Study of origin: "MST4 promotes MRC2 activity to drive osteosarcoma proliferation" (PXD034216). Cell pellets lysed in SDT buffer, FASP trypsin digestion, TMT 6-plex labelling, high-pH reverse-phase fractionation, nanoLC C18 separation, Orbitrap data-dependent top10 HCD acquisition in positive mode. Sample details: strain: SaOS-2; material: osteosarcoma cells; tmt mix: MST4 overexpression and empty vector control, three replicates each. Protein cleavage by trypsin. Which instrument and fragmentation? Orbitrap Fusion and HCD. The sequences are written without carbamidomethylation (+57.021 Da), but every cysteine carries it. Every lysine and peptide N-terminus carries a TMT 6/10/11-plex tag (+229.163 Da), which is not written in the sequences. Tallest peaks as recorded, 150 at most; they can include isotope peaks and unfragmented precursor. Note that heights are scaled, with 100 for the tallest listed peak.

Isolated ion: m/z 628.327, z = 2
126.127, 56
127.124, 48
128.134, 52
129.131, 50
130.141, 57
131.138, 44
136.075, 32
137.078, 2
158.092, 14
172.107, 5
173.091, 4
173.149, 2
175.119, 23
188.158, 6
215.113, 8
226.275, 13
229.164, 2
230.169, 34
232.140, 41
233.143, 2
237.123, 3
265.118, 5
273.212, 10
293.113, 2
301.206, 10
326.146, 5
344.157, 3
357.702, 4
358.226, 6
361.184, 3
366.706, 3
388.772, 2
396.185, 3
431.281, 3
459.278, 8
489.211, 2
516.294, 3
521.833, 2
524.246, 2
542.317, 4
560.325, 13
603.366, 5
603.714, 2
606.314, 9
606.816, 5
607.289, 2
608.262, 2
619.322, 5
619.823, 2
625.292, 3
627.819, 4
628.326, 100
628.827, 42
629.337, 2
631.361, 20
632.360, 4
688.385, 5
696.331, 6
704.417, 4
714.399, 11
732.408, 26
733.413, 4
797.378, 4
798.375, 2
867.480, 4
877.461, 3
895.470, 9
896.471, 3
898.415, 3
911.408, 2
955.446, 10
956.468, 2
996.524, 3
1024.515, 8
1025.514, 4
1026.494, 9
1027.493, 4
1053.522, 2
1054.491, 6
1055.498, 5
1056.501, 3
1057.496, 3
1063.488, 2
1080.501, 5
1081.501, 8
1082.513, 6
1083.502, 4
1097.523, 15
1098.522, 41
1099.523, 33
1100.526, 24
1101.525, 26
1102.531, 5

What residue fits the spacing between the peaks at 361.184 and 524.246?
Gap 163.062: tyrosine (Y), residue mass 163.063.

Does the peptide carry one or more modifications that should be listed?
No modification to report.

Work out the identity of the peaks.
175.119 -> y(1) | 232.140 -> y(2) | 361.184 -> y(3) | 524.246 -> y(4) | 625.292 -> y(5) | 696.331 -> y(6) | 797.378 -> y(7) | 955.446 -> y(9) | 301.206 -> b(1) | 358.226 -> b(2) | 459.278 -> b(3) | 560.325 -> b(4) | 631.361 -> b(5) | 732.408 -> b(6) | 895.470 -> b(7) | 1024.515 -> b(8) | 158.092 -> y(1)-NH3 | 215.113 -> y(2)-NH3 | 344.157 -> y(3)-NH3 | 607.289 -> y(5)-H2O | 608.262 -> y(5)-NH3 | 542.317 -> b(4)-H2O | 714.399 -> b(6)-H2O | 877.461 -> b(7)-H2O | 273.212 -> a(1) | 431.281 -> a(3) | 603.366 -> a(5) | 704.417 -> a(6) | 867.480 -> a(7) | 996.524 -> a(8) | 619.322 -> precursor-H2O++ | 628.326 -> precursor++ | 173.091 -> internal-TA | 237.123 -> internal-TY-CO | 265.118 -> internal-TY | 293.113 -> internal-YE | 136.075 -> Y immonium | 230.169 -> intact tag | 126.127 -> tag reporter | 127.124 -> tag reporter | 128.134 -> tag reporter | 129.131 -> tag reporter | 130.141 -> tag reporter | 131.138 -> tag reporter | 137.078 -> Y immonium iso1 | 233.143 -> y(2) iso1 | 619.823 -> precursor-H2O++ iso1 | 628.827 -> precursor++ iso1 | 632.360 -> b(5) iso1 | 733.413 -> b(6) iso1 | 798.375 -> y(7) iso1 | 896.471 -> b(7) iso1 | 1025.514 -> b(8) iso1

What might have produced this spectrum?
AGTTATYEGR [confident, 99%]